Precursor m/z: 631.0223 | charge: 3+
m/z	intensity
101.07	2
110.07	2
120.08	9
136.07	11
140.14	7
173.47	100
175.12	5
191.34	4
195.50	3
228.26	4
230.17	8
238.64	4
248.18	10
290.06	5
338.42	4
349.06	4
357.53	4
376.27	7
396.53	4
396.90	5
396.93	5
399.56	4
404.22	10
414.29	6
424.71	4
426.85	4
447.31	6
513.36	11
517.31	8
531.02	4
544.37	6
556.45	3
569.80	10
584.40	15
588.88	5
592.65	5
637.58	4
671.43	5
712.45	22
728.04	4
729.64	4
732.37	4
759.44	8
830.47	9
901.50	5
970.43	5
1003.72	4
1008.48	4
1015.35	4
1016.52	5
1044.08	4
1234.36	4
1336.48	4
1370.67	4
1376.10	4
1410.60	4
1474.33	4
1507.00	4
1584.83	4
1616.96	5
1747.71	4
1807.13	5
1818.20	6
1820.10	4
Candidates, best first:
1. [TMT6plex]-AIVAQYDAAELITQR, probability 99%
Elemental formula: C81[13C]4H140N21[15N]O26
Precursor mass error: +2.0 ppm
Explained intensity: 26%
Protein: Prohibitin (CTHT_0063420, G0SEE1)
Species: Chaetomium thermophilum
Order not fixed by the main ion series: A1-I2, Y6-D7, E10-L11, T13-Q14
Labelled peaks:
  712.45 b5
  584.40 b4
  513.36 b3
  136.07 imm. Y
  404.22 y3
  830.47 y7
  759.44 y6
  230.17 whole tag
  517.31 y4
  414.29 b2
  901.50 y8
  175.12 y1
  101.07 imm. Q

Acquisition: This one is from Thermochaetoides thermophila. The sample: strain: CGMCC 3.17990; material: mycelium; medium: CCM medium; time: 3 days growth; temperature: 30, 50 and 55 °C mixed in one TMT set; fraction: 5. Digestion: trypsin. The spectra come from Q Exactive Plus, and fragmentation was by HCD.